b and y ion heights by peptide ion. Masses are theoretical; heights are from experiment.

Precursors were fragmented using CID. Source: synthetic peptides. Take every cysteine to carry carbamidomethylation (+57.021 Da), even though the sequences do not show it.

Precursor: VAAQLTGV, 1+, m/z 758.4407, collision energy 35
- 242.150 (4) [b3];
- 276.155 (4) [y3];
- 370.208 (18) [b4];
- 389.239 (6) [y4];
- 483.293 (60) [b5];
- 517.298 (17) [y5];
- 584.340 (64) [b6];
- 588.335 (26) [y6];
- 641.362 (100) [b7];
- 659.372 (32) [y7]

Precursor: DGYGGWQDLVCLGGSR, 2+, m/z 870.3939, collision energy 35
- 319.172 (4) [y3];
- 376.194 (19) [y4];
- 393.140 (2) [b4];
- 450.162 (2) [b5];
- 489.278 (13) [y5];
- 636.241 (8) [b6];
- 645.817 (2) [y11(2+)];
- 649.309 (100) [y6];
- 674.327 (2) [y12(2+)];
- 702.838 (10) [y13(2+)];
- 748.377 (39) [y7];
- 764.300 (10) [b7];
- 784.370 (13) [y14(2+)];
- 812.880 (7) [y15(2+)];
- 861.461 (30) [y8];
- 879.327 (4) [b8];
- 976.488 (37) [y9];
- 992.411 (15) [b9];
- 1091.479 (40) [b10];
- 1104.547 (34) [y10];
- 1251.510 (7) [b11];
- 1290.626 (9) [y11];
- 1347.647 (10) [y12];
- 1364.594 (17) [b12];
- 1404.669 (9) [y13];
- 1421.615 (4) [b13];
- 1478.637 (2) [b14];
- 1565.669 (2) [b15]

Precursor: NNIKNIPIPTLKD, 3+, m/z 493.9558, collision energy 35
- 229.093 (3) [b2];
- 262.140 (2) [y2];
- 287.166 (56) [y5(2+)];
- 342.177 (4) [b3];
- 349.203 (8) [b6(2+)];
- 375.224 (2) [y3];
- 392.234 (24) [y7(2+)];
- 397.730 (55) [b7(2+)];
- 448.776 (10) [y8(2+)];
- 454.272 (66) [b8(2+)];
- 470.272 (2) [b4];
- 476.271 (12) [y4];
- 553.322 (1) [b10(2+)];
- 569.845 (4) [y10(2+)];
- 573.324 (100) [y5];
- 584.315 (5) [b5];
- 609.864 (3) [b11(2+)];
- 626.387 (5) [y11(2+)];
- 673.911 (40) [b12(2+)];
- 683.409 (2) [y12(2+)];
- 686.408 (3) [y6];
- 697.399 (17) [b6];
- 783.461 (14) [y7];
- 907.536 (17) [b8]

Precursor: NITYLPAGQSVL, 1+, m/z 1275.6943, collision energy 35
- 503.282 (1) [y5];
- 605.329 (7) [b5];
- 671.372 (100) [y7];
- 773.419 (14) [b7];
- 784.456 (26) [y8];
- 830.441 (2) [b8];
- 947.520 (7) [y9];
- 958.499 (24) [b9];
- 1045.531 (14) [b10];
- 1048.567 (14) [y10];
- 1144.600 (62) [b11];
- 1161.651 (1) [y11]

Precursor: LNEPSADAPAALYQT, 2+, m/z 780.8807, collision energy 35
- 248.124 (4) [y2];
- 357.177 (7) [b3];
- 411.187 (11) [y3];
- 524.271 (18) [y4];
- 541.262 (3) [b5];
- 595.309 (8) [y5];
- 612.299 (9) [b6];
- 666.346 (10) [y6];
- 727.326 (20) [b7];
- 763.398 (100) [y7];
- 798.363 (35) [b8];
- 834.436 (16) [y8];
- 895.416 (1) [b9];
- 949.463 (9) [y9];
- 966.453 (8) [b10];
- 1020.500 (6) [y10];
- 1037.490 (35) [b11];
- 1150.574 (35) [b12];
- 1204.584 (8) [y12];
- 1313.637 (13) [b13]

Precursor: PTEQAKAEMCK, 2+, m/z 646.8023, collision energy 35
- 199.108 (3) [b2];
- 307.143 (10) [y2];
- 328.150 (7) [b3];
- 428.214 (1) [b8(2+)];
- 438.184 (28) [y3];
- 456.209 (10) [b4];
- 483.231 (4) [y8(2+)];
- 493.734 (2) [b9(2+)];
- 527.246 (16) [b5];
- 547.752 (23) [y9(2+)];
- 567.227 (15) [y4];
- 573.750 (7) [b10(2+)];
- 598.276 (25) [y10(2+)];
- 638.264 (100) [y5];
- 655.341 (6) [b6];
- 726.378 (8) [b7];
- 766.359 (27) [y6];
- 837.396 (30) [y7];
- 855.421 (17) [b8];
- 965.454 (14) [y8];
- 986.461 (17) [b9];
- 1094.497 (15) [y9];
- 1146.492 (11) [b10];
- 1195.545 (5) [y10]

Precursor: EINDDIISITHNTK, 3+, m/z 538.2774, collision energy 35
- 357.177 (1) [b3];
- 400.717 (18) [y7(2+)];
- 457.259 (54) [y8(2+)];
- 513.801 (13) [y9(2+)];
- 571.314 (27) [y10(2+)];
- 628.828 (48) [y11(2+)];
- 683.336 (1) [b12(2+)];
- 685.849 (100) [y12(2+)]

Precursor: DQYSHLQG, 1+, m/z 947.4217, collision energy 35
- 454.241 (8) [y4];
- 494.188 (1) [b4];
- 541.273 (8) [y5];
- 631.247 (22) [b5];
- 704.336 (11) [y6];
- 744.331 (100) [b6];
- 832.395 (13) [y7];
- 872.390 (79) [b7]